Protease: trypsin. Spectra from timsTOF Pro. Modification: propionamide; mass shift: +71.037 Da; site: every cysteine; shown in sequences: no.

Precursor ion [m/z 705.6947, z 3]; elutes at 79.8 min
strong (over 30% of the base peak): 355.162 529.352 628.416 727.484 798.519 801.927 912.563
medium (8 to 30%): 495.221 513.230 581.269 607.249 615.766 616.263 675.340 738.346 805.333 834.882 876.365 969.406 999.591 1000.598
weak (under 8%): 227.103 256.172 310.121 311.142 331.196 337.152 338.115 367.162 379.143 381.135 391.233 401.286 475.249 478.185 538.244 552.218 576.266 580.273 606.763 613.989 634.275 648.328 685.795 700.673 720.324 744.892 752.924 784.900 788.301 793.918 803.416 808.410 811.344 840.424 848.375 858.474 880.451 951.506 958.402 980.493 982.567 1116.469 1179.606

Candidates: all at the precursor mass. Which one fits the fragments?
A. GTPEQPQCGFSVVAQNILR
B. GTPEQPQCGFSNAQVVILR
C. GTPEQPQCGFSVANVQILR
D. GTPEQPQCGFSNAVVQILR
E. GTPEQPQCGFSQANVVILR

Selected: D, GTPEQPQCGFSNAVVQILR.

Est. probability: 99%
Fragment matches:
401.29	y3
529.35	y4
628.42	y5
727.48	y6
798.52	y7
912.56	y8
999.59	y9
801.93	y14^2+
513.23	b5
738.35	b7
969.41	b9
1116.47	b10
982.57	y9-NH3
744.89	y13-NH3^2+
367.16	b4-H2O
495.22	b5-H2O
720.32	b7-H2O
227.10	int. PE
337.15	int. PEQ-H2O
355.16	int. PEQ
379.14	int. CGF
580.27	int. PEQPQ